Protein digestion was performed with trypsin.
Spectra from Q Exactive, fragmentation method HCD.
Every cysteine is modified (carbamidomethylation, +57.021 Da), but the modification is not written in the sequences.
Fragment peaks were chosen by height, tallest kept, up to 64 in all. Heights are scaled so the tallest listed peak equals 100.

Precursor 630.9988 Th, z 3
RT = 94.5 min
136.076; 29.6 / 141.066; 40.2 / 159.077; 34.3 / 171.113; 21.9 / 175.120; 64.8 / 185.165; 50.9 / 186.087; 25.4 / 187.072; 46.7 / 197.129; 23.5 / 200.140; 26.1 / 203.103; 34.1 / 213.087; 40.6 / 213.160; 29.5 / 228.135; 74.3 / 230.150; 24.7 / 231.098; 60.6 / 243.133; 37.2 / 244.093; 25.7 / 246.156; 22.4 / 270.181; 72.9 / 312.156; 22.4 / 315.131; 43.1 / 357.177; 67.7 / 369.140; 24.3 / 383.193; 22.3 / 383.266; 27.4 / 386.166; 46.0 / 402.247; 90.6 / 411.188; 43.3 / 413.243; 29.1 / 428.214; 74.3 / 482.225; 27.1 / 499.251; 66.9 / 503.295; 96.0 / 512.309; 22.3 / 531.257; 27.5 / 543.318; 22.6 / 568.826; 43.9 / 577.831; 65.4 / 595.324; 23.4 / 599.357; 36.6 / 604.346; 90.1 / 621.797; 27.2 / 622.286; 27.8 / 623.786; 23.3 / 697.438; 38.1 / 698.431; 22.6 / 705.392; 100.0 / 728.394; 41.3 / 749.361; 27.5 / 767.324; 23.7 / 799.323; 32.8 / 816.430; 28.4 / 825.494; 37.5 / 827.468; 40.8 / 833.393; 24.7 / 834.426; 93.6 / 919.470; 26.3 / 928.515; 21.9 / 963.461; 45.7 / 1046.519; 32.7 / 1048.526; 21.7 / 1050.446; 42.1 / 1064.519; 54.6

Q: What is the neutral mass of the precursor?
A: The expression (m/z − 1.00728) × 3 evaluates to 1889.975 Da.

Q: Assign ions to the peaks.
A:
175.120	y1
246.156	y2
402.247	y4
503.295	y5
604.346	y6
705.392	y7
834.426	y8
963.461	y9
1064.519	y10
230.150	b2
543.318	b5
728.394	b7
827.468	b8
928.515	b9
816.430	y8-H2O
1046.519	y10-H2O
228.135	int GVA
428.214	int EIQG

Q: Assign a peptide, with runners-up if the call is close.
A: TKAEIQGVTEETTTGVAR
Est. probability: 99%

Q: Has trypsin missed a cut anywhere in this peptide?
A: Uncut after K2; total 1.

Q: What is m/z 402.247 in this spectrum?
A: The m/z 402.247 peak is y4, meaning the last 4 residues (GVAR), charge 1+.

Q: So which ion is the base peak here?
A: m/z 705.392 corresponds to y7, i.e. the last 7 residues (TTTGVAR), charge 1+.

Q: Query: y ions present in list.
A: y1, y2, y4, y5, y6, y7, y8, y9 and y10.